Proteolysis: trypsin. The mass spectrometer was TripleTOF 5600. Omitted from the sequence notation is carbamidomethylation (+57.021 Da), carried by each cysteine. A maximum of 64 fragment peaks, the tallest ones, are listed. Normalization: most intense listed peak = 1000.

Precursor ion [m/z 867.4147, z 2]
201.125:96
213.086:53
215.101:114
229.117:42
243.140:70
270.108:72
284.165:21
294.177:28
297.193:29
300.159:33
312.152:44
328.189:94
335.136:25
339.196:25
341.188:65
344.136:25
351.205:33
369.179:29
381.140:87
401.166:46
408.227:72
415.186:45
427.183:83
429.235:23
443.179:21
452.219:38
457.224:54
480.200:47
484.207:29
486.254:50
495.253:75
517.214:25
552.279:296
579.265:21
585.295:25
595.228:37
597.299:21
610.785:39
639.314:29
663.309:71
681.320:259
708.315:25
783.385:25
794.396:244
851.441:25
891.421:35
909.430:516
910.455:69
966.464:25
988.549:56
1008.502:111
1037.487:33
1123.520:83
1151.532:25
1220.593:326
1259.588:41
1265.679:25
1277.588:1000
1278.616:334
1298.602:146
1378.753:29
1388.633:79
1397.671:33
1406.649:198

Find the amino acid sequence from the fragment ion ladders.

The neutral mass calculated from the precursor m/z 867.4147 and charge 2+ is 1732.815 Da.

Series: y; read from: C-terminus; start: water plus a proton (19.018):
y2 294.177: +275.159 = a gap that fits F + K (order open)
y3 351.205: +57.028 = G
y4 408.227: +57.022 = G
y5 495.253: +87.026 = S
y6 552.279: +57.026 = G
y7 681.320: +129.041 = E
y8 794.396: +113.076 = L/I
y9 909.430: +115.034 = D
y10 1008.502: +99.072 = V
y11 1123.520: +115.018 = D
y13 1277.588: +154.068 = a gap that fits G + P (order open)
y14 1406.649: +129.061 = E
Taking the last y ion from MH+ leaves 327.17 = a gap, not read here

b series, N-terminal residue first, counted from a proton (1.007):
b2 215.101: +214.094 = a gap that fits D + V (order open)
b3 328.189: +113.088 = L/I
b4 457.224: +129.035 = E

So far the sequence reads [214.094 Da]LE[154.068 Da]DVDLEGSGG[275.159 Da], with masses in place of the unread parts. Mass does not tell L from I, so L stands for either.

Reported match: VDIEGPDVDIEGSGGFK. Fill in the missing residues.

VD accounts for the 214.094 gap (calc. 214.095).
GP accounts for the 154.068 gap (calc. 154.074).
FK accounts for the 275.159 gap (calc. 275.163).
Calculated mass 1732.816 Da; observed 1732.815 Da.

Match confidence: very high, 99%
Fragment annotation:
internal DI-CO	201.125
internal PD	213.086
b2	215.101
internal DI	229.117
internal GPD	270.108
y2	294.177
b3	328.189
y3	351.205
internal GPDV	369.179
y4	408.227
internal PDVD	427.183
a4	429.235
b4	457.224
y5	495.253
y6	552.279
y12 2+	610.785
y13 2+	639.314
y7-H2O	663.309
y7	681.320
b7-H2O	708.315
y8	794.396
y9-H2O	891.421
y9	909.430
y10	1008.502
y11	1123.520
y12	1220.593
y13-H2O	1259.588
y13	1277.588
y14-H2O	1388.633
y14	1406.649